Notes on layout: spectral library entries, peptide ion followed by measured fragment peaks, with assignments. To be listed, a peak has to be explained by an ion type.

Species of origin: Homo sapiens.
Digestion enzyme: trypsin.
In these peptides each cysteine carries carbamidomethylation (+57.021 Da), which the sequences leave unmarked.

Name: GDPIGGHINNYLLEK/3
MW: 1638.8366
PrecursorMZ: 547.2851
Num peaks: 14
252.11 6 int. GGH
342.17 6 int. INN
365.19 19 b8-H2O 2+
462.24 33 int. PIGGH
489.94 100 y13 3+
502.32 24 y4
572.31 13 y9 2+
620.83 7 y11-NH3 2+
629.33 76 y11 2+
665.38 10 y5
685.87 53 y12 2+
734.40 23 y13 2+
893.47 19 y7
1006.56 22 y8
Posterior probability: 99%

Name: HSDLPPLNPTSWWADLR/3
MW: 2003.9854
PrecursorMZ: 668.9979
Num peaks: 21
288.20 33 y2
340.12 15 b3
403.22 9 y3
422.24 34 int. PPLN
453.21 55 b4
474.26 54 y4
550.26 38 b5
557.28 29 y9-H2O 2+
566.28 87 y9 2+
623.30 10 y10 2+
660.34 74 y5
663.00 21 parent-H2O 3+
732.40 26 a7
760.40 75 b7
846.42 40 y6
874.44 100 b8
933.45 90 y7
934.47 26 y16 2+
1034.50 30 y8
1131.55 56 y9
1141.56 11 b11-H2O
Posterior probability: 99%